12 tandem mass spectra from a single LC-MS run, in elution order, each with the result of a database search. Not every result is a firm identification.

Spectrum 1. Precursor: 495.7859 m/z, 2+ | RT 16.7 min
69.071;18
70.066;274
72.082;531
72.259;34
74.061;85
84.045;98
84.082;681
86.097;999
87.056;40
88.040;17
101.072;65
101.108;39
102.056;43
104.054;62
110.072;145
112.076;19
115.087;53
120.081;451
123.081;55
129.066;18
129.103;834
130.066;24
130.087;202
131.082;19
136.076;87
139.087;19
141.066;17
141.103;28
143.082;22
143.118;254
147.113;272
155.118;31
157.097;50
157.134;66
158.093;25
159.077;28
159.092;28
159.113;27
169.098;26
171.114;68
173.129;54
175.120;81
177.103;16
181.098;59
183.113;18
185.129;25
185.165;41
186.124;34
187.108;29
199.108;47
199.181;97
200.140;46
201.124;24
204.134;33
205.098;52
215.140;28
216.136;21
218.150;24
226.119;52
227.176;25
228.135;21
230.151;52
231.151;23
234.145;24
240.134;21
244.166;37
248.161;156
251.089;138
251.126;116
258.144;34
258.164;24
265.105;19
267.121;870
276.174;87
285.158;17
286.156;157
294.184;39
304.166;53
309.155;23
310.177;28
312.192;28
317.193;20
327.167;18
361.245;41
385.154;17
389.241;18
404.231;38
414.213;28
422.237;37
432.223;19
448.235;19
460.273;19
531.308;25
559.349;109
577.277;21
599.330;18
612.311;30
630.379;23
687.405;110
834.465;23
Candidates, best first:
- (fo)-KFGAPTITK	60%
- K(fo)FGAPTITK	30%
Ions assigned, assuming the first:
70.066  imm. P
74.061  imm. T
84.082  imm. K-NH3
86.097  imm. L/I
101.072  int(GA-CO)
101.108  imm. K
120.081  imm. F
129.066  int(GA)
129.103  a1
130.087  y1-NH3
141.103  int(AP-CO)
147.113  y1
157.097  b1
169.098  int(AP)
171.114  int(PT-CO)
177.103  int(FG-CO)
181.098  int(PT-H2O)
199.108  int(PT)
205.098  int(FG)
215.140  int(TI)
226.119  int(GAP)
230.151  y2-H2O
248.161  y2
276.174  a2
286.156  b2-H2O
294.184  int(PTI-H2O)
304.166  b2
312.192  int(PTI)
327.167  int(GAPT)
361.245  y3
404.231  a4
414.213  b4-H2O
432.223  b4
559.349  y5
612.311  b6-H2O
630.379  y6
687.405  y7
834.465  y8

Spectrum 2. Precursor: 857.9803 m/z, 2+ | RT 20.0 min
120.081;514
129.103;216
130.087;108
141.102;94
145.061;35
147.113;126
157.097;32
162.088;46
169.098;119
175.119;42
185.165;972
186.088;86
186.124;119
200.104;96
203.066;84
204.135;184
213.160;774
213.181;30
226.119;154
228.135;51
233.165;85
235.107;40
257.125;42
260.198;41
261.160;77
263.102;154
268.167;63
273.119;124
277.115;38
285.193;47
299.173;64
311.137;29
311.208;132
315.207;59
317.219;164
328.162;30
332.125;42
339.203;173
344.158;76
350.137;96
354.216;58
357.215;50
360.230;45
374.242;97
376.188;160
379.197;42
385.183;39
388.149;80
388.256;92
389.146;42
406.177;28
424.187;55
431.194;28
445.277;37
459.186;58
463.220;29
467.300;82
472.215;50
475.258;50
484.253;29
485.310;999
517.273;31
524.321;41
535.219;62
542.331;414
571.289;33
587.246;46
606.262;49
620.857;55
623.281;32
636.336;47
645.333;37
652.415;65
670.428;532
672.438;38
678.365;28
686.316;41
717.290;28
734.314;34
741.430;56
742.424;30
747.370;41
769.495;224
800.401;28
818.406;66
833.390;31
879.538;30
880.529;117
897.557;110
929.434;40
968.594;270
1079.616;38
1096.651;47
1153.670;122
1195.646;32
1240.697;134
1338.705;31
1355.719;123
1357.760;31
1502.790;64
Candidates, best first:
- VLFDSGQAQVK(cam)PAGLK	70%
- something else	30%
Ions assigned:
120.081  imm. F
129.103  y1-H2O
130.087  y1-NH3
141.102  int(PA-CO)
145.061  int(SG)
147.113  y1
169.098  int(PA)
185.165  a2
186.088  int(GQ)
200.104  int(QA)
203.066  int(DS)
213.160  b2
226.119  int(PAG)
228.135  int(QV)
233.165  int(LF-CO)
235.107  int(FD-CO)
257.125  int(GQA)
260.198  y2
261.160  int(LF)
263.102  int(FD)
273.119  int(SGQ)
285.193  int(VK(cam))
299.173  int(AQV)
317.219  y3
328.162  int(QAQ)
332.125  int(FDS-H2O)
339.203  int(PAGL)
344.158  int(SGQA)
350.137  int(FDS)
354.216  int(K(cam)PA)
360.230  b3
376.188  int(LFD)
385.183  int(GQAQ)
388.149  int(DSGQ)
388.256  y4
463.220  int(LFDS)
475.258  b4
485.310  y5
620.857  y12²⁺
670.428  y6
678.365  y13²⁺
747.370  b7
769.495  y7
800.401  b8-H2O
818.406  b8
880.529  y8-NH3
897.557  y8
929.434  b9-NH3
968.594  y9
1079.616  y10-NH3
1096.651  y10
1153.670  y11
1240.697  y12
1338.705  y13-NH3
1355.719  y13
1502.790  y14

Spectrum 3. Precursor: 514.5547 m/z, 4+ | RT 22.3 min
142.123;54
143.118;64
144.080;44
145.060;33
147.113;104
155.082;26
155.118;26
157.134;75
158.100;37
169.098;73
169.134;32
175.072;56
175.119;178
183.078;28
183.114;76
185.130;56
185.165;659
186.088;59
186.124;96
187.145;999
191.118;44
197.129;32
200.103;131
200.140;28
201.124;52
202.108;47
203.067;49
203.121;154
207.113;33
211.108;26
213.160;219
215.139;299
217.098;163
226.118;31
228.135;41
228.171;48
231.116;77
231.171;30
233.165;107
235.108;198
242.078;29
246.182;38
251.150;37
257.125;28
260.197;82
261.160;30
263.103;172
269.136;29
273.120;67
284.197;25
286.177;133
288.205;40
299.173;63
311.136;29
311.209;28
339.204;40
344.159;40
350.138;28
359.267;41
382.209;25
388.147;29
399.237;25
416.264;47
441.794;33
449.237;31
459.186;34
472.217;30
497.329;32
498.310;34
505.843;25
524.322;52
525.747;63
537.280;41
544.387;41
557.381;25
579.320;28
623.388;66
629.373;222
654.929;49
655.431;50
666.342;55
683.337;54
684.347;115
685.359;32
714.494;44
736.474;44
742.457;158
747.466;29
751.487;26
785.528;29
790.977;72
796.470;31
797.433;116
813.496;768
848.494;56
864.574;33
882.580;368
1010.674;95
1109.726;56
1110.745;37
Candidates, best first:
- VLFDSGQAQVKPAGLK(cam)VLK	90%
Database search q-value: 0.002 | Stretches of unproven order: V1-L2, G6-Q7, A8-V10, G14-L15
Ions assigned:
147.113  y1
185.165  a2
213.160  b2
226.118  int(PAG)
257.125  int(GQA)
260.197  y2
273.120  int(SGQ)
299.173  int(AQV)
339.204  int(PAGL)
344.159  int(SGQA)
350.138  int(FDS)
359.267  y3
388.147  int(DSGQ)
441.794  y8²⁺
497.329  y9-NH3²⁺
505.843  y9²⁺
524.322  int(PAGLK(cam))
544.387  y4
623.388  int(PAGLK(cam)V)
654.929  y12²⁺
655.431  y12²⁺ M+1
714.494  y6
747.466  y14²⁺
785.528  y7
790.977  y15²⁺
848.494  y16²⁺
882.580  y8
1010.674  y9

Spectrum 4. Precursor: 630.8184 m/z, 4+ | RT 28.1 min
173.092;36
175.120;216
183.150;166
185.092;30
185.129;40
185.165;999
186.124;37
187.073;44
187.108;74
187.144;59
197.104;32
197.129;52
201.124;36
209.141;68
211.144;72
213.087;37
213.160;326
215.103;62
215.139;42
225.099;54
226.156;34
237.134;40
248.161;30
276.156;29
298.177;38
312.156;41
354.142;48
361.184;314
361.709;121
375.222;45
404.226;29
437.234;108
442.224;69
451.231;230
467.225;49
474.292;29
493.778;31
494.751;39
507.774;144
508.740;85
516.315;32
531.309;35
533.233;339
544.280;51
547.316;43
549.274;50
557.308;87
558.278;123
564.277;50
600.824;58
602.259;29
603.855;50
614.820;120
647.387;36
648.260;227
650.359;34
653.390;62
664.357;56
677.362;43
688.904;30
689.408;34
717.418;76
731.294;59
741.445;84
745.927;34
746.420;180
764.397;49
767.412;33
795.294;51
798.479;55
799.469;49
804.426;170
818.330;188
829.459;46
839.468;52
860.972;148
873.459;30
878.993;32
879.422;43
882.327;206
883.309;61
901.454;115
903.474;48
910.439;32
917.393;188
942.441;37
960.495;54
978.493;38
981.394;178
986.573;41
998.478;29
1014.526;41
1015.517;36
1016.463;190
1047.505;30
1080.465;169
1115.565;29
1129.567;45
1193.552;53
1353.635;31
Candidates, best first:
- VIVDPLSHEISHIVVSM(ox)N(deam)GDGER	99%
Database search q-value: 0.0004 | Stretches of unproven order: V1-I2, V3-D4, P5-L6, S7-H12, G19-D20, G21-E22
Ions assigned:
175.120  y1
185.165  a2
213.160  b2
298.177  int(PLS)
312.156  int(VDP)
354.142  int(SHE)
361.184  y3
467.225  int(LSHE)
533.233  y5
564.277  int(PLSHE)
614.820  p-CH4SO⁴⁺
648.260  y6
664.357  b12²⁺
677.362  int(PLSHEI)
731.294  y7-CH4SO
795.294  y7
818.330  y8-CH4SO
882.327  y8
910.439  y17-CH4SO²⁺
917.393  y9-CH4SO
942.441  y17²⁺
981.394  y9
1016.463  y10-CH4SO
1047.505  y19²⁺
1080.465  y10
1193.552  y11
1353.635  y13-CH4SO

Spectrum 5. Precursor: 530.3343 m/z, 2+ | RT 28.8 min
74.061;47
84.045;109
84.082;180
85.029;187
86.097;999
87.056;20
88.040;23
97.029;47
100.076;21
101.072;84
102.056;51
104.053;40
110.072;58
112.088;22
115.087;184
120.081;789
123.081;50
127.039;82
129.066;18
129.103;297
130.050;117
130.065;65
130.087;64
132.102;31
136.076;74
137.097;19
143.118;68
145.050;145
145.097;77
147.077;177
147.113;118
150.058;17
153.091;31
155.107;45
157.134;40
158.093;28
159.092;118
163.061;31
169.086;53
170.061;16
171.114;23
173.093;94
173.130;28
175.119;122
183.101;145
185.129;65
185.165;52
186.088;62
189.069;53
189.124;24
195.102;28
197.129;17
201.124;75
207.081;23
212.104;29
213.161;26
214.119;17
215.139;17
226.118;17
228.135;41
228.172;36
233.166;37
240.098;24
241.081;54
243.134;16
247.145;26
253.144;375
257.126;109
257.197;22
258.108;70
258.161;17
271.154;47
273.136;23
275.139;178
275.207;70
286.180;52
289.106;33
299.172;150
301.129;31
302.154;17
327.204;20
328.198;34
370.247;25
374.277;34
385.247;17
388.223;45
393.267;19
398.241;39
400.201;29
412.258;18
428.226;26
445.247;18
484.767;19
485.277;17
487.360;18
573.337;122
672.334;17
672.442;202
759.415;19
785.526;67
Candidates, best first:
- (fo)-VFLGQLVKK	85%
- something else	15%
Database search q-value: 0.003 | Stretches of unproven order: V1-F2
Ions assigned:
84.045  imm. Q-NH3
84.082  imm. K-NH3
86.097  imm. L/I
100.076  a1
101.072  imm. Q
120.081  imm. F
129.103  y1-H2O
130.087  y1-NH3
147.113  y1
247.145  a2
257.126  b2-H2O
257.197  y2-H2O
275.139  b2
275.207  y2
299.172  int(LGQ)
374.277  y3
388.223  b3
393.267  y7²⁺
398.241  int(GQLV)
412.258  int(LGQL)
445.247  b4
487.360  y4
672.442  y6
785.526  y7

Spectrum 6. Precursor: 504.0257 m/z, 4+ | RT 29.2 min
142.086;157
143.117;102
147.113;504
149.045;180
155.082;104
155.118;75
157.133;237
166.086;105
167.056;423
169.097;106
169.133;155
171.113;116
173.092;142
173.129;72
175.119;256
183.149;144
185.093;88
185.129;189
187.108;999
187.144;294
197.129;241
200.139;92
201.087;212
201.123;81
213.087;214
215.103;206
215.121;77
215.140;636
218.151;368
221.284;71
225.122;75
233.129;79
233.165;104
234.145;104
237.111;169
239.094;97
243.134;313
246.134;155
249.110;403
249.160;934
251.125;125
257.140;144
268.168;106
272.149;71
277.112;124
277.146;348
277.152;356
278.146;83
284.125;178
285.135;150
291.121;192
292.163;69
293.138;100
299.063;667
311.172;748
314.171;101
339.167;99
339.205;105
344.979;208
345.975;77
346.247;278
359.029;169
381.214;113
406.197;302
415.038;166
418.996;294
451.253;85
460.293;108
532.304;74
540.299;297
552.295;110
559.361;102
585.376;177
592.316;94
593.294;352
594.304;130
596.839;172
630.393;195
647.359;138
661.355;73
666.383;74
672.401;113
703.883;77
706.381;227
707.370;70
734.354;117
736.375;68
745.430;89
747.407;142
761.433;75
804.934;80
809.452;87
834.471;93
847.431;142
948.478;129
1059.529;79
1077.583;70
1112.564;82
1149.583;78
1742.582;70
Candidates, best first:
- YLELAETLYRVEADKAK selected as M+1	99%
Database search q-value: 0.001 | Stretches of unproven order: Y1-L2, A5-E6, Y9-V11, A13-D14
Ions assigned:
147.113  y1
200.139  y2-H2O
201.123  y2-NH3
218.151  y2
249.160  a2
277.152  b2
314.171  int(ELA)
346.247  y3
406.197  b3
532.304  y5
540.299  y9²⁺
596.839  y10²⁺
647.359  y11²⁺
661.355  y6
747.407  y13²⁺

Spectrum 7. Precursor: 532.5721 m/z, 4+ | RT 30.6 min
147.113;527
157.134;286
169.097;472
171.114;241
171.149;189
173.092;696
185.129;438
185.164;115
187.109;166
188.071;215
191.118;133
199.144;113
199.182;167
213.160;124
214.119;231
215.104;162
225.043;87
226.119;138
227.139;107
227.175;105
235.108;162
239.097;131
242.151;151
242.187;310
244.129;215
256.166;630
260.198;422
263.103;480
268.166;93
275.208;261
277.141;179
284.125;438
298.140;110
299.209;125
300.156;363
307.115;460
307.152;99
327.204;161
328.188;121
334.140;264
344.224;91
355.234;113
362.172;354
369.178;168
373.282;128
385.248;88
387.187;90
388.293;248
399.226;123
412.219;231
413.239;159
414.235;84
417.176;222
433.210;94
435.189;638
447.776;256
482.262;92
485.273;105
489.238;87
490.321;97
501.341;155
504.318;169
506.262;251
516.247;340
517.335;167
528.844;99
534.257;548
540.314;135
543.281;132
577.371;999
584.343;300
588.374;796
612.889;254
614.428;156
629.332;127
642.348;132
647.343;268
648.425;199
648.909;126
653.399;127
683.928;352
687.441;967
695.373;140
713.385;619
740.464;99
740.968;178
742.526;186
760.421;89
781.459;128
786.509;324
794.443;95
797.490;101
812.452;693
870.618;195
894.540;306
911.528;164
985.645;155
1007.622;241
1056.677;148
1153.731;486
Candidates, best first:
- TAFDVILAAAPADKKIQIIK selected as M+1	99%
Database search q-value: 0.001 | Stretches of unproven order: T1-A2, F3-D4
Ions assigned:
147.113  y1
173.092  b2
214.119  int(AAA)
242.187  y2-H2O
256.166  int(LAA)
260.198  y2
284.125  int(PAD)
327.204  int(LAAA)
328.188  int(DVI)
334.140  int(AFD)
355.234  int(IQI)
362.172  int(FDV)
373.282  y3
385.248  y10³⁺
412.219  int(PADK)
417.176  b4-H2O
433.210  int(AFDV)
435.189  b4
501.341  y4
506.262  a5
516.247  b5-H2O
528.844  y9²⁺
534.257  b5
540.314  int(PADKK)
577.371  y10²⁺
612.889  y11²⁺
614.428  y5
629.332  b6-H2O
647.343  b6
653.399  int(PADKKI)
683.928  y13²⁺
740.464  y14²⁺
740.968  y14²⁺ M+1
742.526  y6
760.421  b7
870.618  y7
985.645  y8
1056.677  y9
1153.731  y10

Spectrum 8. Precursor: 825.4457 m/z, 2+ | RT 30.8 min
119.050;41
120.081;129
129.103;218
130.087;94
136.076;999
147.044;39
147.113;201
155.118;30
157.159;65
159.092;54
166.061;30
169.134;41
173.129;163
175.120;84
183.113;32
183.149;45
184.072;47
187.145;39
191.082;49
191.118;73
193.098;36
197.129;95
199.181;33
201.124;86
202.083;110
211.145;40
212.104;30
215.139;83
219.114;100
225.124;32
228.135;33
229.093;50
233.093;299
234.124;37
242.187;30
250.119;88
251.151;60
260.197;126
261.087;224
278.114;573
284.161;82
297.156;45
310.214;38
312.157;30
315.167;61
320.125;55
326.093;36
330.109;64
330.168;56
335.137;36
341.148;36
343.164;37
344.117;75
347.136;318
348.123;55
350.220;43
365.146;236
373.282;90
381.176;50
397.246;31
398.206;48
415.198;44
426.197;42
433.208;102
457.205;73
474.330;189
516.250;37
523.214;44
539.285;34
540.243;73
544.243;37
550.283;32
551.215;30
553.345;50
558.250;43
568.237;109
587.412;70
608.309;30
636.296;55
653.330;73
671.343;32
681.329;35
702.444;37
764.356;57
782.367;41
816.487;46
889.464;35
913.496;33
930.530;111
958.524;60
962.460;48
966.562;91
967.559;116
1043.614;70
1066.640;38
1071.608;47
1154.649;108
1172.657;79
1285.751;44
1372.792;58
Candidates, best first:
- YNSLT(fo)INNDITLLK	90%
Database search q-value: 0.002 | Stretches of unproven order: Y1-N2
Ions assigned:
129.103  y1-H2O
130.087  y1-NH3
136.076  imm. Y
147.113  y1
173.129  int(SL-CO)
183.113  int(SL-H2O)
184.072  int(NS-H2O)
187.145  int(IT-CO)
197.129  int(IT-H2O)
201.124  int(SL)
202.083  int(NS)
215.139  int(IT)
228.135  int(IN)
229.093  int(NN)
242.187  y2-H2O
250.119  a2
260.197  y2
261.087  b2-NH3
278.114  b2
297.156  int(NSL-H2O)
312.157  int(SLT(fo)-H2O)
315.167  int(NSL)
330.168  int(SLT(fo))
343.164  int(NDI)
347.136  b3-H2O
348.123  b3-NH3
365.146  b3
373.282  y3
457.205  int(INND)
474.330  y4
587.412  y5
702.444  y6
816.487  y7
913.496  y8-NH3
930.530  y8
1043.614  y9
1154.649  y10-H2O
1172.657  y10
1285.751  y11

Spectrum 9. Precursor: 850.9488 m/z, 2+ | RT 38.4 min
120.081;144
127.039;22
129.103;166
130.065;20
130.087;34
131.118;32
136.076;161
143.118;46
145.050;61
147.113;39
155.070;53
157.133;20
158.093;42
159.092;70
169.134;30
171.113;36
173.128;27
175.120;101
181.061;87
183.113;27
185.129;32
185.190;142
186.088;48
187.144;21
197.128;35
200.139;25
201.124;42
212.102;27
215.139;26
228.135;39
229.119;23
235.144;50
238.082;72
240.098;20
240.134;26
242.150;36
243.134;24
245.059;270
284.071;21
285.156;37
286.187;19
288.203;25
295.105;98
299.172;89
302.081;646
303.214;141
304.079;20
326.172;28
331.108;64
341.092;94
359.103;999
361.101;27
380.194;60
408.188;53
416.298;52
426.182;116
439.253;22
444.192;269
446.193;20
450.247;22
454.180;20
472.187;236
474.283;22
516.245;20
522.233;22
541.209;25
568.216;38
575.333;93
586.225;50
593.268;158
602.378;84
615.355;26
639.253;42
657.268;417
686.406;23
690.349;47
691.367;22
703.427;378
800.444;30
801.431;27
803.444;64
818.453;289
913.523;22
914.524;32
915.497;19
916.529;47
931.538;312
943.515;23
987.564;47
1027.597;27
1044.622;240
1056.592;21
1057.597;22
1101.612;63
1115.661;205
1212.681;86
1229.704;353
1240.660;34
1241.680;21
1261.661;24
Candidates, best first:
- M(ox)N(-nh3)GGINALLDTWIRK	75%
- something else	25%
Ions assigned:
129.103  y1-H2O
130.087  y1-NH3
143.118  int(GI-CO)
147.113  y1
157.133  int(AL-CO)
158.093  int(NA-CO)
159.092  imm. W
171.113  int(GI)
181.061  b2-CH4SO
185.129  int(AL)
186.088  int(NA)
200.139  int(IN-CO)
201.124  int(LD-CO)
228.135  int(IN)
229.119  int(LD)
238.082  b3-CH4SO
245.059  b2
284.071  b3-H2O
285.156  int(GIN)
286.187  y2-NH3
295.105  b4-CH4SO
299.172  int(INA)
302.081  b3
303.214  y2
331.108  a4
341.092  b4-H2O
359.103  b4
408.188  b5-CH4SO
416.298  y3
444.192  a5
454.180  b5-H2O
472.187  b5
516.245  int(LDTW)
522.233  b6-CH4SO
568.216  b6-H2O
586.225  b6
593.268  b7-CH4SO
602.378  y4
615.355  y10²⁺
639.253  b7-H2O
657.268  b7
686.406  y5-NH3
703.427  y5
800.444  y6-H2O
801.431  y6-NH3
818.453  y6
913.523  y7-H2O
931.538  y7
1027.597  y8-NH3
1044.622  y8
1115.661  y9
1212.681  y10-NH3
1229.704  y10

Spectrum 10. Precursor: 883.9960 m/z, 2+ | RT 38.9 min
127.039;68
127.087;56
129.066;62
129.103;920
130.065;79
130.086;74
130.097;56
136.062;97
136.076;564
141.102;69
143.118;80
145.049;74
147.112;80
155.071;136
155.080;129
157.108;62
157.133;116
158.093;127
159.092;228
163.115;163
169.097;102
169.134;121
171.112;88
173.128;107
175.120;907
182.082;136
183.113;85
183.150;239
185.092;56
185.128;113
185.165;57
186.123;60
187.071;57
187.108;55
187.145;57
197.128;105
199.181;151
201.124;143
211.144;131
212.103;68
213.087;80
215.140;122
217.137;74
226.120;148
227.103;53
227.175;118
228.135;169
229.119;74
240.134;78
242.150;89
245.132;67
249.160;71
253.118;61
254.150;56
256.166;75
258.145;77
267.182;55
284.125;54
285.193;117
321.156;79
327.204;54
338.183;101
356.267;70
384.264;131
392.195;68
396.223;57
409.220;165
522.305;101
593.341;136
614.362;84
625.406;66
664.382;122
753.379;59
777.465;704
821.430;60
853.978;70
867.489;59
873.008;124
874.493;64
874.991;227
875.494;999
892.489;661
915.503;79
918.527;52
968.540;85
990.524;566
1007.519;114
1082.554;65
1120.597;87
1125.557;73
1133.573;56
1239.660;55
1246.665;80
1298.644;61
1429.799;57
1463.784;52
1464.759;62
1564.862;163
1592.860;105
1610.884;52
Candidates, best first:
- KGVVQILDDLAALAYR and a sodium ion in place of a proton (+21.982 Da), position not fixed by the fragments	90%
Ions assigned:
136.076  imm. Y
157.108  y1-H2O
157.133  int(LA-CO)
158.093  y1-NH3
169.097  b2-NH3
175.120  y1
185.128  int(LA)
186.123  b2
199.181  int(IL-CO)
201.124  int(DL-CO)
227.175  int(IL)
228.135  int(VQ)
229.119  int(DL)
242.150  int(QI)
256.166  int(GVV)
267.182  b3-H2O
285.193  b3
321.156  y2-NH3
327.204  int(VVQ)
338.183  y2
356.267  a4
384.264  b4
392.195  y3-NH3
409.220  y3
522.305  y4
593.341  y5
625.406  b6
664.382  y6
777.465  y7
874.493  y8-H2O
874.991  p-H2O²⁺
875.494  b8
892.489  y8
990.524  b9
1125.557  y10-NH3
1429.799  b14
1592.860  b15

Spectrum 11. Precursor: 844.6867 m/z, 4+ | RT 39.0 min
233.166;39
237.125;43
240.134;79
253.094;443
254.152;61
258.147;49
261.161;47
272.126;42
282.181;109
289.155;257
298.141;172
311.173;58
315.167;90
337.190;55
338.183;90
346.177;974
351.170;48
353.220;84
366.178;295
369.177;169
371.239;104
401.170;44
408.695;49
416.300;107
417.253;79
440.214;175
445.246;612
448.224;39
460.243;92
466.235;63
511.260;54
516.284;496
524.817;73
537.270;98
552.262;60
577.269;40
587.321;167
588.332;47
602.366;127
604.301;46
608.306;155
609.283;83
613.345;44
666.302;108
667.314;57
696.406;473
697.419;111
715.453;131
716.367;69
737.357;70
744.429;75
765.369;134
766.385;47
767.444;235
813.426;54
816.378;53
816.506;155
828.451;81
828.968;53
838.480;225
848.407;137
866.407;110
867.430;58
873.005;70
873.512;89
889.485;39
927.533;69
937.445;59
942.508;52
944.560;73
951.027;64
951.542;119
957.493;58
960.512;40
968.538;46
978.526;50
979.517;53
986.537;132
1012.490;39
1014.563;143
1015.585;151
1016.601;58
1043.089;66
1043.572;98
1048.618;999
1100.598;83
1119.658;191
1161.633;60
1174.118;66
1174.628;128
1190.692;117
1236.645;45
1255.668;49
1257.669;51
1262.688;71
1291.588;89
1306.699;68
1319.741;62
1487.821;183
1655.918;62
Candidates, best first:
- (fo)-SHLWGGVTYFDIAGERPGEFIAQTLADRLK	55%
- S(fo)HLWGGVTYFDIAGERPGEFIAQTLADRLK	25%
- something else	20%
Ions assigned, assuming the first:
240.134  int(GVT-H2O)
253.094  b2
258.147  int(GVT)
315.167  int(GGVT)
338.183  a3
366.178  b3
416.300  y3
511.260  int(VTYF)
552.262  b4
602.366  y5
609.283  b5
666.302  b6
715.453  y6
765.369  b7
816.506  y7
848.407  b8-H2O
866.407  b8
927.533  y8-NH3
942.508  y17-NH3²⁺
944.560  y8
951.027  y17²⁺
986.537  y18²⁺
1015.585  y9
1043.089  y19²⁺
1100.598  y20²⁺
1174.118  y21²⁺
1174.628  y21²⁺ M+1
1255.668  y22²⁺
1291.588  b11

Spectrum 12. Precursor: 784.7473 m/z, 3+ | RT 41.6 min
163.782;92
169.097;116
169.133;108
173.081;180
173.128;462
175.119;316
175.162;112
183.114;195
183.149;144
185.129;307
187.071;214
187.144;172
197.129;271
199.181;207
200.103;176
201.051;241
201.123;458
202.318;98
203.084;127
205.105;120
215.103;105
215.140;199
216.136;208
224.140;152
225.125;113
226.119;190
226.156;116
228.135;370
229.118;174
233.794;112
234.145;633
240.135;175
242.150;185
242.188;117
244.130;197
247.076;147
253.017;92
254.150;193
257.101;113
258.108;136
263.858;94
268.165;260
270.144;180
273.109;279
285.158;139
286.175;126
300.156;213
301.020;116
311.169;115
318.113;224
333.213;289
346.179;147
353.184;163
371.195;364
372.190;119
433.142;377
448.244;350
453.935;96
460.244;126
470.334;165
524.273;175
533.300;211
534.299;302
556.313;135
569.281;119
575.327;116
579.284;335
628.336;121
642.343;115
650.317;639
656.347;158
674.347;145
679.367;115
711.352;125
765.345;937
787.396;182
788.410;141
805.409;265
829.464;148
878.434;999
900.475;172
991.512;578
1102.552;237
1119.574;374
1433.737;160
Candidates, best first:
- LSSTLATMLASGVQLLDAMDVSK selected as M+1	99%
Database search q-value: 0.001 | Stretches of unproven order: L1-S2, S3-M8, A10-V13, S22-K23
Ions assigned:
173.128  a2
183.114  b2-H2O
185.129  int(LA)
187.071  int(DA)
187.144  int(TL-CO)
197.129  int(TL-H2O)
201.123  b2
203.084  int(AM)
215.103  int(DV)
215.140  int(TL)
216.136  y2-H2O
226.119  int(SGV-H2O)
228.135  int(VQ)
229.118  int(LD)
234.145  y2
242.150  int(QL)
244.130  int(SGV)
247.076  int(MD)
268.165  int(TLA-H2O)
270.144  b3-H2O
285.158  int(GVQ)
286.175  int(TLA)
300.156  int(LDA)
318.113  int(DAM)
333.213  y3
346.179  int(TML)
371.195  b4-H2O
372.190  int(SGVQ)
433.142  int(DAMD)
448.244  y4
579.284  y5
650.317  y6
765.345  y7
787.396  b8-H2O
805.409  b8
878.434  y8
900.475  b9-H2O
991.512  y9
1102.552  y10-NH3
1119.574  y10
1433.737  y14

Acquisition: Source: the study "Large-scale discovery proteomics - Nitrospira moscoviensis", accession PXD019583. The sample analysed here came from Nitrospira moscoviensis. Recorded for this sample: strain: M-1; genome: NZ_CP011801.1; material: cells; medium: NOB mineral salts medium with nitrite; setting: membrane bioreactor, steady state; extract: membrane protein fraction (DDM solubilised). Proteins were cut into peptides with trypsin. Instrument | Q Exactive.